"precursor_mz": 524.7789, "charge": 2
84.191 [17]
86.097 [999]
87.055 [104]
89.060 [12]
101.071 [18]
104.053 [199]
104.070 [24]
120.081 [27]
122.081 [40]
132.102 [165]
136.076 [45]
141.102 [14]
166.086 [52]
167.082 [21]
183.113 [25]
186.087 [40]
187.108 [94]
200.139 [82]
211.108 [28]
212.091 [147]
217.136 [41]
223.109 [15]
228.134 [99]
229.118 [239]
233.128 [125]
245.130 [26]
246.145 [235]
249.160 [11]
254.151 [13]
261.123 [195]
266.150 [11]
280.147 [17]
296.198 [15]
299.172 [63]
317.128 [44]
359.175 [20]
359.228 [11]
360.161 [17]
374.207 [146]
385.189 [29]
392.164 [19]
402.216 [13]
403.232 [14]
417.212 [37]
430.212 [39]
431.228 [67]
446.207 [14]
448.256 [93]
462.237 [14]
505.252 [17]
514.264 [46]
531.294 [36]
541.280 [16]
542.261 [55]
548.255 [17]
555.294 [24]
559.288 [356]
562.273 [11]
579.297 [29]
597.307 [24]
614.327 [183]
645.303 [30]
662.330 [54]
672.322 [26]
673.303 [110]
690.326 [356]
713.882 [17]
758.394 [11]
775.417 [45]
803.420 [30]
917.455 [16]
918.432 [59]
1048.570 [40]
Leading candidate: PYLGQMINL
Posterior probability: 0.99
Alternative assignments: none close
Modified residues: none | Elemental formula: C48H77N11O13S | Monoisotopic mass: 1047.5423 Da | Backbone bonds with an ion: 7 of 8 | Protein: Melanoma antigen preferentially expressed in tumors (PRAME, P78395) | Species: Homo sapiens
Fragment annotation: 86.097: Imm-L/I; 690.326: b6; 559.288: b5; 229.118: y2-NH3; 246.145: y2; 104.053: Imm-M; 261.123: b2; 132.102: y1; 374.207: b3; 233.128: a2; 673.303: b6-NH3; 87.055: Imm-N; 228.134: y2-H2O; 431.228: b4; 299.172: int LGQ; 542.261: b5-NH3; 662.330: a6; 136.076: Imm-Y; 317.128: int GQM; 217.136: int MI-CO; 186.087: int GQ; 430.212: int LGQM; 531.294: a5; 245.130: int MI; 672.322: b6-H2O; 359.175: int MIN; 101.071: Imm-Q; 541.280: b5-H2O; 917.455: b8; 403.232: a4; 462.237: int YLGQ; 359.228: y3

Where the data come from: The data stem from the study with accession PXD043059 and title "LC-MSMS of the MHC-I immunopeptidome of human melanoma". Material from Homo sapiens was analysed. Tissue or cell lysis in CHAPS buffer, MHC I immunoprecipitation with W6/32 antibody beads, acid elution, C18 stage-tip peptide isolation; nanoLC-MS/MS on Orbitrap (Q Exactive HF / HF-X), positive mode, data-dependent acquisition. Sample details: extract: MHC class I immunoprecipitated peptides. The peptides were measured without protease digestion.